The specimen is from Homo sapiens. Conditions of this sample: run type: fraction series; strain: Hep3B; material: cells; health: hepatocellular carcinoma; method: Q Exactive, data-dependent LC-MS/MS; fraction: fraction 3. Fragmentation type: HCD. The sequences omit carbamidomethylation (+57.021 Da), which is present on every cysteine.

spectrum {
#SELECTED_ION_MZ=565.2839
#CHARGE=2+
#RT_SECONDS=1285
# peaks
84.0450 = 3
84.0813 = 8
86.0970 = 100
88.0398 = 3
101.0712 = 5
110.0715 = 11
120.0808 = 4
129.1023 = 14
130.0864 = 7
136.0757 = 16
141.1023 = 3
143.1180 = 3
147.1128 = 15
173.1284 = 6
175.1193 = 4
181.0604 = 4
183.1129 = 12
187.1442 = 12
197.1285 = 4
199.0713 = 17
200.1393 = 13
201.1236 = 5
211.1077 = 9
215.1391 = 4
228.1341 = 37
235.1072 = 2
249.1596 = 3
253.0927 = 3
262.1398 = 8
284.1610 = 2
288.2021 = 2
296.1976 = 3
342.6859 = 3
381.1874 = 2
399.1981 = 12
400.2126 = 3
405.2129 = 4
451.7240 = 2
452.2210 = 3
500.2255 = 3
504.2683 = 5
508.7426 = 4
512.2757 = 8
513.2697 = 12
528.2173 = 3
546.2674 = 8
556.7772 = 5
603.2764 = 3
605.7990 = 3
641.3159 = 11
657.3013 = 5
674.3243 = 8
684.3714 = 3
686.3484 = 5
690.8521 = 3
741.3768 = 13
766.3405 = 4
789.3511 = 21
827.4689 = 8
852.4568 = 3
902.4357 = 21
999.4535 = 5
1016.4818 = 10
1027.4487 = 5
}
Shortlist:
1) LNLDQFHDK - 0.99
Modifications: none; Calculated mass: 1128.5564 Da; Precursor error: -2.8 ppm; Backbone bonds with an ion: 8 of 8; Protein's organism: Homo sapiens; Residues the ladder does not order: none
Marked peaks: 84.0450 imm(Q-NH3); 84.0813 imm(K-NH3); 86.0970 imm(L/I); 88.0398 imm(D); 101.0712 imm(Q); 110.0715 imm(H); 120.0808 imm(F); 129.1023 y1-H2O; 130.0864 y1-NH3; 147.1128 y1; 200.1393 a2; 211.1077 b2-NH3; 228.1341 b2; 253.0927 int HD; 262.1398 y2; 381.1874 y3-H2O; 399.1981 y3; 451.7240 y7^2+; 500.2255 y8-NH3^2+; 508.7426 y8^2+; 528.2173 int DQFH; 546.2674 y4; 556.7772 precursor-NH3^2+; 657.3013 y5-NH3; 674.3243 y5; 789.3511 y6; 902.4357 y7; 999.4535 y8-NH3; 1016.4818 y8